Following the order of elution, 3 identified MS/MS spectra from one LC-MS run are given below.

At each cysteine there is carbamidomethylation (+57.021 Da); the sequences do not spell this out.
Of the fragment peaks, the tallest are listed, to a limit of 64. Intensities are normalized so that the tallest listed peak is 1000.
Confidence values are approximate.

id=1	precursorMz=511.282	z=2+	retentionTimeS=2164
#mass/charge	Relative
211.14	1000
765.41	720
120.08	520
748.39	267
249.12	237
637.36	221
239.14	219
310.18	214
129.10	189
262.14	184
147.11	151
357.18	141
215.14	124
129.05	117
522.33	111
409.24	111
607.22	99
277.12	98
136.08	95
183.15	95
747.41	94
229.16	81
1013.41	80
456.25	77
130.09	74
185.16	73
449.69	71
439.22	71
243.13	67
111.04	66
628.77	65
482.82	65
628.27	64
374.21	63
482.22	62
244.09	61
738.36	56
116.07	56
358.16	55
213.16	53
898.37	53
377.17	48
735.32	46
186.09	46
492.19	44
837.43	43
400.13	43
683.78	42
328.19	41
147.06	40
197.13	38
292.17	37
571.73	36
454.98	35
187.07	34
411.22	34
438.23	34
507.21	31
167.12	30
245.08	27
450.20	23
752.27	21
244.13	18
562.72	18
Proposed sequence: [+42.0106]-TLQDIVYK
Confidence: 99%
Alternative assignments: none
Explained intensity: 42%
Bonds covered: 6 of 7
Fragment ions: 147.11 y1, 310.18 y2, 409.24 y3, 522.33 y4, 637.36 y5, 765.41 y6, 129.10 y1-H2O, 130.09 y1-NH3, 292.17 y2-H2O, 747.41 y6-H2O, 748.39 y6-NH3, 374.21 y6-H2O++, 239.14 b2-H2O, 482.22 b4-H2O, 116.07 a1, 229.16 a2, 328.19 int(DIV), 357.18 int(LQD), 456.25 int(QDIV), 136.08 Y immonium

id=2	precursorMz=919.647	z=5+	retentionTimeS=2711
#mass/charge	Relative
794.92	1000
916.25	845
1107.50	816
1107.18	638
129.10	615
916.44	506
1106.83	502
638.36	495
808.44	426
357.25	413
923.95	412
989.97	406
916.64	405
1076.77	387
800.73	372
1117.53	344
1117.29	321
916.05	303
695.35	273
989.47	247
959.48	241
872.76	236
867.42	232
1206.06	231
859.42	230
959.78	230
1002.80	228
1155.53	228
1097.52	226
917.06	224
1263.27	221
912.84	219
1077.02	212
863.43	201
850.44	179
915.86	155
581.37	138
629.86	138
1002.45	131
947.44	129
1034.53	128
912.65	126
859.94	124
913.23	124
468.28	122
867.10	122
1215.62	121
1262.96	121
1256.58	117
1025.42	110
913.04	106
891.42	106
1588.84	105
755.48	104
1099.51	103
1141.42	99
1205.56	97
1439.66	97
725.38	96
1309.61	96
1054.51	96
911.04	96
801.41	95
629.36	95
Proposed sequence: KYAQGFLPEKLPQQDHTTTTDSEMEEPYLQESKEEGAPLK selected as M+1
Confidence: 90%
Alternative assignments: none
Explained intensity: 55%
Bonds covered: 12 of 39
Fragment ions: 357.25 y3, 1215.62 y11, 1588.84 y14, 794.92 y14++, 859.42 y15++, 923.95 y16++, 989.47 y17++, 1097.52 y19++, 1205.56 y21++, 1106.83 y29+++, 695.35 b6, 808.44 b7, 1034.53 b9, 638.36 b11++, 800.73 b21+++, 872.76 b23+++, 916.44 b24+++, 1002.45 b26+++, 129.10 y1-H2O, 468.28 y5-NH3, 725.38 y7-H2O, 850.44 y15-H2O++, 629.36 b11-H2O++, 629.86 b11-NH3++, 916.05 prec-NH3^5, 916.25 prec-NH3^5 M+1, 989.97 y17++ M+1, 1206.06 y21++ M+1

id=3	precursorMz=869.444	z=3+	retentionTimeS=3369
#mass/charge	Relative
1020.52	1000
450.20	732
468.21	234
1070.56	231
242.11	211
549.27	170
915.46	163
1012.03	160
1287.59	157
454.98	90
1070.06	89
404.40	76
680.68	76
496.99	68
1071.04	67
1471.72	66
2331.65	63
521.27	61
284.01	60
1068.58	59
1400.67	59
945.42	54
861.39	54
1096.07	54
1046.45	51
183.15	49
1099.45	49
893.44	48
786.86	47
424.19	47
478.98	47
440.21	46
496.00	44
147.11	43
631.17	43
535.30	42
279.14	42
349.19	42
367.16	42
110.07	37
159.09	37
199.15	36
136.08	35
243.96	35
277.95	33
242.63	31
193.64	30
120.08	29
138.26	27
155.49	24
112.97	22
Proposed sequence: [-17.0265]-QPTGTVPLSVTAALQLTHSQEDSSR
Confidence: 90%
Alternative assignments: none
Explained intensity: 61%
Bonds covered: 10 of 24
Fragment ions: 349.19 y3, 945.42 y8, 1046.45 y9, 1287.59 y11, 1400.67 y12, 1471.72 y13, 915.46 y17++, 1020.52 y19++, 1070.06 y20++, 367.16 b4, 468.21 b5, 1012.03 y19-NH3++, 450.20 b5-H2O, 549.27 b6-H2O, 440.21 a5, 110.07 H immonium

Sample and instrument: Sample source (organism): Homo sapiens. Digestion: trypsin. Fragmentation type: HCD.